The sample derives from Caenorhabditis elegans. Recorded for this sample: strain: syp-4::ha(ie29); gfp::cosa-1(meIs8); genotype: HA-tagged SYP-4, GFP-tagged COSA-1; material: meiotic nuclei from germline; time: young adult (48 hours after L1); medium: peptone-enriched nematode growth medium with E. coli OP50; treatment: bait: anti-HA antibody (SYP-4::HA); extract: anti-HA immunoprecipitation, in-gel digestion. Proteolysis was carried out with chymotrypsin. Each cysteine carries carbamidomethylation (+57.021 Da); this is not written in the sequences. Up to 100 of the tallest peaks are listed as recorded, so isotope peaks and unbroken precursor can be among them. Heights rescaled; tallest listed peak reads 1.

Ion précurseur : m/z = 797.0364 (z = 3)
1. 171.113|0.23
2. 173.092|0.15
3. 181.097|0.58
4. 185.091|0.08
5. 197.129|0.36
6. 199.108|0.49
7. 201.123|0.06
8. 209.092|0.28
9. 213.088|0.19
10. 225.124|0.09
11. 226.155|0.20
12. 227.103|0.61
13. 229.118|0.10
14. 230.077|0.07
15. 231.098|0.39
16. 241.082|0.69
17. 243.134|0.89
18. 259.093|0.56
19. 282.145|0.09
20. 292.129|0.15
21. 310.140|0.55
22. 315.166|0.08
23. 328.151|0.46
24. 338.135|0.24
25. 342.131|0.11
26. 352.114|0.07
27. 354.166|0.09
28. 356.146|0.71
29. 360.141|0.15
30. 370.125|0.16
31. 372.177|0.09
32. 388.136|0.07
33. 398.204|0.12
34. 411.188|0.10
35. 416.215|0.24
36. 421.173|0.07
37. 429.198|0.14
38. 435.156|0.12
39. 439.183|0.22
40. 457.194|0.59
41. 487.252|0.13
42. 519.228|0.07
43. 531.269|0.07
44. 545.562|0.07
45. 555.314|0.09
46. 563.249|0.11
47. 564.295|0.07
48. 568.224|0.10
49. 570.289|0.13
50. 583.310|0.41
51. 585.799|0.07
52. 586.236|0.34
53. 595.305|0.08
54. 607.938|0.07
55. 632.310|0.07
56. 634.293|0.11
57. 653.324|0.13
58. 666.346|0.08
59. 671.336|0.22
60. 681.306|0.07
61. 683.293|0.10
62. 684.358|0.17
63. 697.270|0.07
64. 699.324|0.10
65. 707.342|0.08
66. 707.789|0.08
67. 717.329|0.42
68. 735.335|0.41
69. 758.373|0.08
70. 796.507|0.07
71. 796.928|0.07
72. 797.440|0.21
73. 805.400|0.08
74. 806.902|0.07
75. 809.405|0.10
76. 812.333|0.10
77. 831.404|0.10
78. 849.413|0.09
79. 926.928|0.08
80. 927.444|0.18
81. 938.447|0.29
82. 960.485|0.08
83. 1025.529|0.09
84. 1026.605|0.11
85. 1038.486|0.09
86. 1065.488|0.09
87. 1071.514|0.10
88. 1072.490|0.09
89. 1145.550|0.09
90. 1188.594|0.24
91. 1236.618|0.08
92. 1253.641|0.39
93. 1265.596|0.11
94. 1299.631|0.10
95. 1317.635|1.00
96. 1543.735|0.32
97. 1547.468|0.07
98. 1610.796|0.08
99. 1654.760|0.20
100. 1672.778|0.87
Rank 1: TAKDAM[Oxidation]TPKEVEPEEPTEEEL, probability 0.99
PTMs: oxidation on M6 | Chemical formula: C100H161N23O42S | Calculated mass: 2388.0890 Da | Precursor error: -0.7 ppm | Share of listed intensity explained: 54% | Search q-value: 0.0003 | From protein: Uncharacterized protein F54F2.9 (F54F2.9, P34454) | Taxon: Caenorhabditis elegans
Fragment assignments: 173.09 [b2], 243.13 [y2-H2O], 310.14 [internal EPT-H2O], 315.17 [internal AKD], 328.15 [internal EPT], 338.14 [internal EPE-H2O], 342.13 [internal TEE-H2O], 356.15 [internal EPE], 360.14 [internal TEE], 370.13 [internal EEE-H2O], 372.18 [y3-H2O], 388.14 [internal EEE], 398.20 [b4-H2O], 416.22 [b4], 435.16 [internal DAM[Oxidation]T], 457.19 [internal EEPT], 487.25 [b5], 519.23 [y4], 570.29 [b6-CH4SO], 583.31 [internal PKEVE], 585.80 [b11-H2O^2], 586.24 [internal PTEEE], 634.29 [b6], 671.34 [b7-CH4SO], 683.29 [internal PEEPTE], 699.32 [y6-H2O], 707.34 [a7], 717.33 [y6], 735.34 [b7], 926.93 [b17-H2O^2], 960.49 [b9], 1025.53 [b10-CH4SO], 1071.51 [b10-H2O], 1072.49 [b10-NH3], 1188.59 [b11], 1253.64 [b12-CH4SO], 1299.63 [b12-H2O], 1317.64 [b12], 1543.74 [b14], 1654.76 [y14], 1672.78 [b15]